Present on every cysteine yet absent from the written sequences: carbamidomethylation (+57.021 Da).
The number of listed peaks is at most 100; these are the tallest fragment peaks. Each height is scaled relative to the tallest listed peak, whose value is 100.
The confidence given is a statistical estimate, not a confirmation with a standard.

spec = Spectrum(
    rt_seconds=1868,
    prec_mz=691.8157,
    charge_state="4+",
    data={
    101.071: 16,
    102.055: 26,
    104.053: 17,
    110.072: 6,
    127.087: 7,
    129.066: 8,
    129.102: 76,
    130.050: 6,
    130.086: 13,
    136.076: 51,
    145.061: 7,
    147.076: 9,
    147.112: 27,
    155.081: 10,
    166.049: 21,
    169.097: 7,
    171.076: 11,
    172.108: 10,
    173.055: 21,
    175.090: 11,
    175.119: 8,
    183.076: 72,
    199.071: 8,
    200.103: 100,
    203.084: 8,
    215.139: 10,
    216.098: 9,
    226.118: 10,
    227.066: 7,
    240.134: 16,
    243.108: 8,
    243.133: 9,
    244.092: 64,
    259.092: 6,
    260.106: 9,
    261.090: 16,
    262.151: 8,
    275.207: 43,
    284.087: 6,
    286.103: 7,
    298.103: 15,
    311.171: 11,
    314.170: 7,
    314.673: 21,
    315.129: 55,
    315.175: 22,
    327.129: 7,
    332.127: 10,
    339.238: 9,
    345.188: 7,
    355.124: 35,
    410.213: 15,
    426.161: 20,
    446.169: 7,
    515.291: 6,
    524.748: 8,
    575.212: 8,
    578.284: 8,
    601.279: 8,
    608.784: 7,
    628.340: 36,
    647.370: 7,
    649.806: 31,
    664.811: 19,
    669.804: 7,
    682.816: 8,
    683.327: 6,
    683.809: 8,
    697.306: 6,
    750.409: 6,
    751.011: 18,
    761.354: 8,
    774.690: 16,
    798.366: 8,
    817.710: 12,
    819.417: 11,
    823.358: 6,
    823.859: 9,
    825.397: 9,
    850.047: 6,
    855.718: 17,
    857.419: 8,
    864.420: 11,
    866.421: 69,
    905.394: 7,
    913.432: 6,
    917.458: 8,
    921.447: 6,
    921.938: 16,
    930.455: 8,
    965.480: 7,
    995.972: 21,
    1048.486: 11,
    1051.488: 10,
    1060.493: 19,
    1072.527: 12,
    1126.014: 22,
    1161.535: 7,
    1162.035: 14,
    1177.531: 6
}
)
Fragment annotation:
y1	147.112
y2	275.207
y5	647.370
y7	819.417
y7^2+	410.213
y10	1048.486
y10^2+	524.748
y11	1177.531
y13^2+	697.306
y14^2+	761.354
y16^2+	866.421
y17^2+	930.455
y18^2+	995.972
y19^2+	1060.493
y20^2+	1126.014
y20^3+	751.011
y21^2+	1161.535
y21^3+	774.690
y22^3+	798.366
y24^3+	855.718
b2	200.103
b3	315.129
y1-H2O	129.102
y1-NH3	130.086
y16-H2O^2+	857.419
y17-H2O^2+	921.447
y17-NH3^2+	921.938
y19-H2O^2+	1051.488
b2-NH3	183.076
b3-NH3	298.103
b4-NH3	355.124
b5-NH3	426.161
a2	172.108
int. GA	129.066
int. DG-CO	145.061
int. DG	173.055
int. AM-CO	175.090
int. AM	203.084
int. QD-CO	216.098
int. QP	226.118
int. QD	244.092
int. EE	259.092
int. MQ	260.106
int. ME	261.090
int. AME	332.127
int. PLK	339.238
imm(Q)	101.071
imm(E)	102.055
imm(M)	104.053
y21^2+ iso1	1162.035
Possible peptides:
1) AQDGAAMEMQPLKSEEGGDGDEKDKK	confident
Calculated mass: 2763.2327 Da
Matched intensity: 66%
Protein: Plasma membrane calcium-transporting ATPase 1 (ATP2B1, P20020)
Protein positions: 325-350
Organism: Homo sapiens
Measured neutral mass: 2763.234 Da
Order not shown by the fragments: A1-Q2, P11-L12, S14-E15, G17-D19, G20-D21, E22-D24

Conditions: The analysed material came from Homo sapiens. Recorded for this sample: method: strong cation exchange fractionation; extract: strong cation exchange peptide fraction; fraction: SCX fraction 4. Digestion of the proteins employed trypsin. MS2 fragmentation method: HCD.